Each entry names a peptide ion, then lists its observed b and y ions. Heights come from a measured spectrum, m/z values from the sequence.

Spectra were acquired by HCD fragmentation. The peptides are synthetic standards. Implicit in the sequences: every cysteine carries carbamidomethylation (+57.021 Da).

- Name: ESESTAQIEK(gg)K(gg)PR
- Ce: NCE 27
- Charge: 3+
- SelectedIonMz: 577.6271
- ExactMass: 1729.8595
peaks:
175.119  2.0 (y1)
217.082  13.0 (b2)
272.172  46.0 (y2)
378.727  14.0 (y4^2)
443.249  15.0 (y5^2)
499.791  29.0 (y6^2)
514.310  26.0 (y3)
563.820  23.0 (y7^2)
599.339  79.0 (y8^2)
649.862  58.0 (y9^2)
693.378  100.0 (y10^2)
756.448  21.0 (y4)
757.900  33.0 (y11^2)
801.416  13.0 (y12^2)
885.490  34.0 (y5)
998.574  25.0 (y6)
1126.633  5.0 (y7)

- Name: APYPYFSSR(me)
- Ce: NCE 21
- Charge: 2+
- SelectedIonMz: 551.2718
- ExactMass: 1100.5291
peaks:
169.097  27.0 (b2)
332.160  43.0 (b3)
363.199  2.0 (y3)
385.695  23.0 (y6^2)
429.213  2.0 (b4)
467.227  75.0 (y7^2)
510.267  5.0 (y4)
515.753  32.0 (y8^2)
592.277  1.0 (b5)
673.330  7.0 (y5)
739.345  1.0 (b6)
770.383  100.0 (y6)
933.446  24.0 (y7)
1030.499  1.0 (y8)

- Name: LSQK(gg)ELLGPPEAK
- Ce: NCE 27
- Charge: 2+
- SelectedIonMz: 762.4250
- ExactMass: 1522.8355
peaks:
147.113  8.0 (y1)
201.123  3.0 (b2)
218.150  11.0 (y2)
329.182  3.0 (b3)
444.245  9.0 (y4)
541.298  45.0 (y5)
571.320  10.0 (b4)
598.320  100.0 (y6)
653.854  23.0 (b11^2)
662.367  21.0 (y11^2)
700.362  13.0 (b5)
705.883  31.0 (y12^2)
711.404  33.0 (y7)
813.446  19.0 (b6)
824.488  25.0 (y8)
926.531  43.0 (b7)
953.530  34.0 (y9)
983.552  20.0 (b8)
1080.605  3.0 (b9)
1177.658  2.0 (b10)
1195.668  20.0 (y10)
1323.727  2.0 (y11)
1377.737  5.0 (b12)

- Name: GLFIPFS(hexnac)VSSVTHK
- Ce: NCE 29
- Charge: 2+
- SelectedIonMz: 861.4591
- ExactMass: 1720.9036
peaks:
171.113  5.0 (b2)
318.181  100.0 (b3)
385.219  2.0 (y3)
431.265  12.0 (b4)
528.318  1.0 (b5)
571.320  2.0 (y5)
646.330  10.0 (y10^2)
658.352  5.0 (y6)
702.872  2.0 (y11^2)
757.420  2.0 (y7)
1047.532  4.0 (y8)
1194.600  4.0 (y9)
1291.653  69.0 (y10)

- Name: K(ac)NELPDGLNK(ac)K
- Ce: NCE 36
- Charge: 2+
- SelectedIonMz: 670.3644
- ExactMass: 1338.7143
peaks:
147.113  8.0 (y1)
285.156  88.0 (b2)
317.218  26.0 (y2)
407.227  5.0 (y7^2)
414.198  84.0 (b3)
431.261  32.0 (y3)
527.282  5.0 (b4)
544.345  4.0 (y4)
601.367  39.0 (y5)
716.394  11.0 (y6)
813.446  100.0 (y7)
926.531  16.0 (y8)
1055.573  7.0 (y9)
1169.616  3.0 (y10)

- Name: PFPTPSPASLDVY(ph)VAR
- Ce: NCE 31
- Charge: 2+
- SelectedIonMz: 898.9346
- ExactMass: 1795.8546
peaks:
175.119  5.0 (y1)
245.128  48.0 (b2)
246.156  3.0 (y2)
342.181  7.0 (b3)
345.224  3.0 (y3)
443.229  15.0 (b4)
585.781  87.0 (y10^2)
588.254  7.0 (y4)
627.314  3.0 (b6)
629.297  11.0 (y11^2)
677.824  100.0 (y12^2)
687.323  20.0 (y5)
728.348  20.0 (y13^2)
776.874  54.0 (y14^2)
802.349  21.0 (y6)
850.408  27.0 (y15^2)
915.434  11.0 (y7)
1002.466  22.0 (y8)
1073.503  11.0 (y9)
1110.547  2.0 (b11)
1170.555  59.0 (y10)
1257.588  17.0 (y11)
1354.640  86.0 (y12)
1455.688  8.0 (y13)
1552.741  19.0 (y14)

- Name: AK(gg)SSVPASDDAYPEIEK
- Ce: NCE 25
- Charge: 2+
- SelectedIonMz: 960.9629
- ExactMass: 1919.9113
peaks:
276.155  2.0 (y2)
314.182  10.0 (b2)
401.214  5.0 (b3)
587.315  44.0 (b5)
615.335  22.0 (y5)
778.398  4.0 (y6)
842.437  2.0 (b8)
849.435  3.0 (y7)
925.444  2.0 (y16^2)
964.462  2.0 (y8)
1079.489  3.0 (y9)
1166.521  4.0 (y10)
1237.558  2.0 (y11)
1306.591  9.0 (b12)
1334.611  100.0 (y12)
1433.679  4.0 (y13)
1520.712  5.0 (y14)
1607.744  12.0 (y15)

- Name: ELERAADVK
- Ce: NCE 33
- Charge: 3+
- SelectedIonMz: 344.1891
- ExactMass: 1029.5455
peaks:
147.113  100.0 (y1)
246.181  93.0 (y2)
330.195  7.0 (y6^2)
361.208  12.0 (y3)
393.193  2.0 (b7^2)
394.717  9.0 (y7^2)
432.245  8.0 (y4)
451.259  2.0 (y8^2)
503.282  5.0 (y5)

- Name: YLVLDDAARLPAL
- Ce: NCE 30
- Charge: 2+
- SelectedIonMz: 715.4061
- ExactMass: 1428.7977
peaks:
132.102  3.0 (y1)
203.139  2.0 (y2)
277.155  100.0 (b2)
300.192  21.0 (y3)
376.223  29.0 (b3)
413.276  5.0 (y4)
489.307  2.0 (b4)
509.272  3.0 (b9^2)
569.377  8.0 (y5)
640.414  10.0 (y6)
711.451  15.0 (y7)
826.478  22.0 (y8)
941.505  46.0 (y9)
1017.536  9.0 (b9)
1054.589  48.0 (y10)
1130.620  9.0 (b10)
1153.658  29.0 (y11)
1266.742  2.0 (y12)

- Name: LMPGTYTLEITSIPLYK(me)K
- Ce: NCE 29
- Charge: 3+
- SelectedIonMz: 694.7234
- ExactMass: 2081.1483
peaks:
147.113  2.0 (y1)
245.132  17.0 (b2)
289.223  2.0 (y2)
331.715  15.0 (y5^2)
452.287  3.0 (y3)
482.297  3.0 (y8^2)
538.839  2.0 (y9^2)
603.361  1.0 (y10^2)
659.903  1.0 (y11^2)
662.424  67.0 (y5)
710.427  3.0 (y12^2)
775.508  6.0 (y6)
791.958  6.0 (y13^2)
842.482  5.0 (y14^2)
862.540  14.0 (y7)
870.993  11.0 (y15^2)
919.519  100.0 (y16^2)
963.587  20.0 (y8)
985.039  2.0 (y17^2)
1076.671  9.0 (y9)
1205.714  9.0 (y10)
1318.798  4.0 (y11)
1419.846  3.0 (y12)